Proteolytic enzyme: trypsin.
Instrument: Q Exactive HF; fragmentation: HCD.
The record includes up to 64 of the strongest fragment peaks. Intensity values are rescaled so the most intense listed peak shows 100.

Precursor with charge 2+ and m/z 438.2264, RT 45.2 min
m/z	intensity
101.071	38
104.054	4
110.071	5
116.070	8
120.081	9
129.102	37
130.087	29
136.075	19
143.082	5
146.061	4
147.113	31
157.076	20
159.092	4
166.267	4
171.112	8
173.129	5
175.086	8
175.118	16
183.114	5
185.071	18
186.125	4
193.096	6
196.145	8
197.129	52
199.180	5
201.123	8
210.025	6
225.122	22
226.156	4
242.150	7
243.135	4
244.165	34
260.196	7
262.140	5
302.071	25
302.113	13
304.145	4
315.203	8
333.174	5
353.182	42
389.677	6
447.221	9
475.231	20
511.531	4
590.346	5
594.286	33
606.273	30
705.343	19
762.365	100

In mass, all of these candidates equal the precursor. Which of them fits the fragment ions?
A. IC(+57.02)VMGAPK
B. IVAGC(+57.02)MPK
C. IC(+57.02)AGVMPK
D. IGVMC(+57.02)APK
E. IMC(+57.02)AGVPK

IGVMC(+57.02)APK, labeled D. Matched b and y ions stand at 4 for A, 3 for B, 3 for C, 8 for D and 3 for E.

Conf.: near certain
Peak assignments: imm(M) = 104.054 | y1-H2O = 129.102 | y1-NH3 = 130.087 | y1 = 147.113 | b2 = 171.112 | y2-H2O = 226.156 | y2 = 244.165 | y3 = 315.203 | y4 = 475.231 | y5 = 606.273 | y6 = 705.343 | y7 = 762.365